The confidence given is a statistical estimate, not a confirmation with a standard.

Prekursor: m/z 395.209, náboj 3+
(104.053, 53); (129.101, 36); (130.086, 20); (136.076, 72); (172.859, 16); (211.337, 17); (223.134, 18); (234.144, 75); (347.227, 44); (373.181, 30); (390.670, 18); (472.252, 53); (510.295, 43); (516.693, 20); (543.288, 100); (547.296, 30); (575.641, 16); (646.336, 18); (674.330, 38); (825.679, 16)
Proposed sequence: TRDVAMYISK
Confidence: 0.99
Not ruled out: none close
Elemental formula: C51H86N14O16S | Monoisotopic mass: 1182.6067 Da | Bonds covered: 6 of 9 | Protein: Glutamate decarboxylase (CPZ25_017700, A0A4P9CDW7) | Species: Eubacterium maltosivorans | Observed mass: 1182.605 Da | Order not fixed by the main ion series: T1-D3, S9-K10
Labelled peaks: imm M at 104.053 | y1-H2O at 129.101 | y1-NH3 at 130.086 | imm Y at 136.076 | y2 at 234.144 | y3 at 347.227 | b3 at 373.181 | b4 at 472.252 | y4 at 510.295 | b5 at 543.288 | a6 at 646.336 | b6 at 674.330

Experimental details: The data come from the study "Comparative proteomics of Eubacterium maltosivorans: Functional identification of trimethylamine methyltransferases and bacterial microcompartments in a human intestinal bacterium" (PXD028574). The sample was obtained from Eubacterium maltosivorans. Sample details: material: cells; medium: basal medium with 2.5 g/L peptone and 2.5 g/L yeast extract; treatment: carnitine; dose: 20 mM; time: late exponential phase. Proteolysis: trypsin. Instrument used: Orbitrap Exploris 480. Fragmentation used: HCD.